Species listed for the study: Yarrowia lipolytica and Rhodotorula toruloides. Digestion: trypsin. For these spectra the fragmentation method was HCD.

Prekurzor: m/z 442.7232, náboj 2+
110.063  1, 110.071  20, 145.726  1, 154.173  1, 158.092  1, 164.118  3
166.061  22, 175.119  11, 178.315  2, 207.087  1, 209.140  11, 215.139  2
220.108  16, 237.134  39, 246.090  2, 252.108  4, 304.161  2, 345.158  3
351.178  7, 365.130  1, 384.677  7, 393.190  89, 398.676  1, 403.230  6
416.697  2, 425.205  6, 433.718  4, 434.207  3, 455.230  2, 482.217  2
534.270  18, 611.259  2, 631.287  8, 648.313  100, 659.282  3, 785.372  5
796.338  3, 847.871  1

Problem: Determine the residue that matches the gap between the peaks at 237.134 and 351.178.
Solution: The residue matching the gap of 114.044 is asparagine (N), residue mass 114.043.

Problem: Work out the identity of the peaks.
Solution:
- immonium H, 110.07
- y1-17, 158.09
- y1, 175.12
- a2, 209.14
- b2, 237.13
- int(NM), 246.09
- int(HN), 252.11
- y2, 304.16
- int(NMV), 345.16
- b3, 351.18
- y6-17(2+), 384.68
- y6(2+), 393.19
- y3, 403.23
- p-18(2+), 433.72
- p-17(2+), 434.21
- b4, 482.22
- y4, 534.27
- y5-17, 631.29
- y5, 648.31
- y6, 785.37

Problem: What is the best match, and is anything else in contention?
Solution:
- VHNMVER: near certain, 99%

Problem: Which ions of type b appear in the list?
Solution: b2, b3 and b4.

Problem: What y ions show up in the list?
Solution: y1, y2, y3, y4, y5 and y6.

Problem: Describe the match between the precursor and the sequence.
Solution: Compared with the calculated m/z (442.7240), the error amounts to -1.8 ppm.

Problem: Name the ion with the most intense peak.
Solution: The m/z 648.313 peak is y5, meaning the last 5 residues (NMVER), charge 1+.